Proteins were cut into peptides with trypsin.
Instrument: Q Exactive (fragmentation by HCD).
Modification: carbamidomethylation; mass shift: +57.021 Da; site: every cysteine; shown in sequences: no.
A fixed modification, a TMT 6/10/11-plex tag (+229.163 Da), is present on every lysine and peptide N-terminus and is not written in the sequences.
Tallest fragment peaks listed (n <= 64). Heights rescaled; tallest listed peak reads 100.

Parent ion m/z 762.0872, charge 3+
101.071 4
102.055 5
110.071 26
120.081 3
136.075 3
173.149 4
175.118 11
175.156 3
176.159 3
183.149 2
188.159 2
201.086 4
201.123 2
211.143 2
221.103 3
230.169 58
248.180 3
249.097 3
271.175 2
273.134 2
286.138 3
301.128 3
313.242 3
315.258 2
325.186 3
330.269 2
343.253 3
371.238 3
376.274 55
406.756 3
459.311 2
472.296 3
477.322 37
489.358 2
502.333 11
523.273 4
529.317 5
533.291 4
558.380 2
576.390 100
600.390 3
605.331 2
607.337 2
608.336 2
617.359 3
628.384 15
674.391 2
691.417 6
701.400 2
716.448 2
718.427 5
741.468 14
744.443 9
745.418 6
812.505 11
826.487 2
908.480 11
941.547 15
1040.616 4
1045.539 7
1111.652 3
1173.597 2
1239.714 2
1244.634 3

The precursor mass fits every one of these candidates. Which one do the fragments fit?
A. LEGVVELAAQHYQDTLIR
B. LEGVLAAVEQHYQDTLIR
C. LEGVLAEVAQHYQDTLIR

Best fit: C

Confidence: 0.99
Fragment assignments: 175.12 = y1, 502.33 = y4, 617.36 = y5, 745.42 = y6, 908.48 = y7, 1045.54 = y8, 523.27 = y8++, 1173.60 = y9, 1244.63 = y10, 343.25 = b1, 472.30 = b2, 529.32 = b3, 628.38 = b4, 741.47 = b5, 812.51 = b6, 941.55 = b7, 1040.62 = b8, 1111.65 = b9, 1239.71 = b10, 271.18 = y2-NH3, 315.26 = a1, 600.39 = a4, 286.14 = int. EGV, 101.07 = Q immonium, 102.06 = E immonium, 110.07 = H immonium, 136.08 = Y immonium, 230.17 = cleaved tag